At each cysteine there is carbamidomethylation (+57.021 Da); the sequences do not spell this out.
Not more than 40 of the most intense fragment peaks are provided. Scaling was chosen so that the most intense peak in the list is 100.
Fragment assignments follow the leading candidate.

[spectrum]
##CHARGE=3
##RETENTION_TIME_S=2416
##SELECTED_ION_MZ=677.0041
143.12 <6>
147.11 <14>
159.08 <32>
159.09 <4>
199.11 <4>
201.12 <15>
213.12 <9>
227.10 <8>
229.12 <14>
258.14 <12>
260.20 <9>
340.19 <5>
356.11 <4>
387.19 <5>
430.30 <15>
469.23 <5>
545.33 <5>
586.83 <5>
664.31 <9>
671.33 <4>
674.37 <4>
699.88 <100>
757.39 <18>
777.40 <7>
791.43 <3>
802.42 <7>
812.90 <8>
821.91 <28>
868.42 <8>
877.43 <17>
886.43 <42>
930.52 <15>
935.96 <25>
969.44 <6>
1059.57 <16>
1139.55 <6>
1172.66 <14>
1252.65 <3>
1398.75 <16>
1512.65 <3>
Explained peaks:
y1 +K	147.11
y2 +I	260.20
y4 +GL	430.30
y5 +D	545.33
y6 +E	674.37
y7 +Q	802.42
y8 +K	930.52
y9 +E	1059.57
y10 +L	1172.66
y10^2+	586.83
y12 +PE	1398.75
y12^2+	699.88
y13^2+ +D	757.39
y14^2+ +E	821.91
y15^2+ +E	886.43
y16^2+ +V	935.96
b2 +SA	159.08
b3 +V	258.14
b4 +E	387.19
y14-H2O^2+	812.90
y15-H2O^2+	877.43
p-NH3^3+	671.33
int(PE-CO)	199.11
int(VE-CO)	201.12
int(PE)	227.10
int(VE)	229.12
int(PEL)	340.19
int(PELE)	469.23
Interpretation: SAVEEDPELEKQEDGLIK
Match confidence: very high
Molecular formula: C86H141N21O35 | Theoretical neutral mass: 2027.9899 Da | Mass error: +0.3 ppm | Share of listed intensity explained: 87% | Backbone bonds with an ion: 14 of 17 | Protein: EB1 C-terminal domain-containing protein (SMACR_06655, A0A8S8ZU95) | Location: 158-175 | Species: Sordaria macrospora | Neutral mass: 2027.990 Da | Specificity: one end was not made by the enzyme | Order taken from the database: S1-A2, P7-E8, G15-L16

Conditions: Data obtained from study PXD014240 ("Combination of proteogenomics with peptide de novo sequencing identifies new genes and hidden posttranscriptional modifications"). The sample originates from Sordaria macrospora. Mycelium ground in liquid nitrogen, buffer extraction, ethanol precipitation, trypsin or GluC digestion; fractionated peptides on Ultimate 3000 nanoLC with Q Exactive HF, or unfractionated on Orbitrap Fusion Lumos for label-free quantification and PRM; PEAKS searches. The sample: strain: R19027 (wild type); genotype: wild type; genome: PRJNA391581; material: mycelium; time: 7 days; medium: BMM liquid medium; method: trypsin digestion, pH 8. The peptides result from digestion with trypsin.